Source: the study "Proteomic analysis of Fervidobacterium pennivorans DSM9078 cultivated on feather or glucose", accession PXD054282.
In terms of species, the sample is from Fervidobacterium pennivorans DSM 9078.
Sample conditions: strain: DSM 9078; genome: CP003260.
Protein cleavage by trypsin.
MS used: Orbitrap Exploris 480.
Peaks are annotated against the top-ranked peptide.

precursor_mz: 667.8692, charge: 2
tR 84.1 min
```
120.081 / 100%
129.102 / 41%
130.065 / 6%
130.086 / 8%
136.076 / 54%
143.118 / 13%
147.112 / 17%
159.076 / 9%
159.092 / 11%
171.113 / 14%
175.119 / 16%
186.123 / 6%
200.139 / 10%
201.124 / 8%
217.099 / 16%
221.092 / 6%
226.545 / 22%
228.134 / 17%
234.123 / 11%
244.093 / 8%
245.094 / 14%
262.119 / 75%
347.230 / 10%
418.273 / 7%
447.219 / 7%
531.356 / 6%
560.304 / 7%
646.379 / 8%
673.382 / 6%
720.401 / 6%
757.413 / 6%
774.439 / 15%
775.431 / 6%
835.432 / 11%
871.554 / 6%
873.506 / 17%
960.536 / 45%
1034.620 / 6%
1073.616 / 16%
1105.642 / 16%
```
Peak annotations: 147.112 -> y1; 347.230 -> y3; 418.273 -> y4; 531.356 -> y5; 646.379 -> y6; 774.439 -> y7; 873.506 -> y8; 960.536 -> y9; 1073.616 -> y10; 262.119 -> b2; 129.102 -> y1-H2O; 130.086 -> y1-NH3; 757.413 -> y7-NH3; 245.094 -> b2-NH3; 234.123 -> a2; 159.076 -> int AS; 200.139 -> int NI-CO; 201.124 -> int IS; 228.134 -> int NI; 244.093 -> int QD; 120.081 -> imm. F
Proposed peptide: FNISVQDLASLK
Estimated probability: 99%
Mods: none
Mass error: -0.2 ppm
Bonds covered: 9 of 11
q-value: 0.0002
Neutral mass: 1333.724 Da